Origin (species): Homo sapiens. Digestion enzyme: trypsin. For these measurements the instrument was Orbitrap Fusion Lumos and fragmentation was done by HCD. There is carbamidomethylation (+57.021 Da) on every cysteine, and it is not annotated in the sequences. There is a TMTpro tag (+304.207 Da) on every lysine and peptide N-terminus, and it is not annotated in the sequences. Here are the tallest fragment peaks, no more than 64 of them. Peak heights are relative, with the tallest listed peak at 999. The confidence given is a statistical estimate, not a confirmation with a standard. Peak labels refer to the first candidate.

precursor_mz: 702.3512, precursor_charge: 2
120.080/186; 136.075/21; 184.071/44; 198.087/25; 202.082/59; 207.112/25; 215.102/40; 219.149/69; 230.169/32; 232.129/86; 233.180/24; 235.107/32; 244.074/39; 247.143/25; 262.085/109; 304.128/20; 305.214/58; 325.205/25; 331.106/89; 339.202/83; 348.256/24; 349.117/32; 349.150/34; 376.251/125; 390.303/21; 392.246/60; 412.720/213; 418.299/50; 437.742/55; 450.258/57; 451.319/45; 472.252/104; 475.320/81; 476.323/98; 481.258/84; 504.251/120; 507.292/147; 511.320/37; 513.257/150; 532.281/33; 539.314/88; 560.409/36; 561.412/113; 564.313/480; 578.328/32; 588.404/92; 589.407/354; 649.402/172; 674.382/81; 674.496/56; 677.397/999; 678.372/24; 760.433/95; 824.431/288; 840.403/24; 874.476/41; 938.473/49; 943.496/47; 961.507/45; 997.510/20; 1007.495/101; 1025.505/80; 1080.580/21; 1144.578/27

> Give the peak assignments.
y2 (232.129), b1 (376.251), b2 (507.292), b3 (564.313), b4 (677.397), b5 (824.431), b6 (938.473), b7 (1025.505), y2-NH3 (215.102), b5-CH4SO (760.433), b6-CH4SO (874.476), b7-CH4SO (961.507), b7-H2O (1007.495), a1 (348.256), a4 (649.402), a7 (997.510), internal-NS-H2O (184.071), internal-NS (202.082), internal-SF-CO (207.112), internal-FV-CO (219.149), internal-SF (235.107), internal-FV (247.143), internal-M[Oxidation]N (262.085), internal-M[Oxidation]NS-H2O (331.106), internal-M[Oxidation]NS (349.117), internal-NSF (349.150), imm(F) (120.080), whole tag (305.214)

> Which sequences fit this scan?
AMGIM[Oxidation]NSFVN (0.99)

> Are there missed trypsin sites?
Missed cleavages: none.

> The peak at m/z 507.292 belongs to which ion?
The m/z 507.292 peak is b2, meaning the first 2 residues (AM), charge 1+.

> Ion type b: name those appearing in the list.
b1, b2, b3, b4, b5, b6 and b7.

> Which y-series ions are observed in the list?
y2.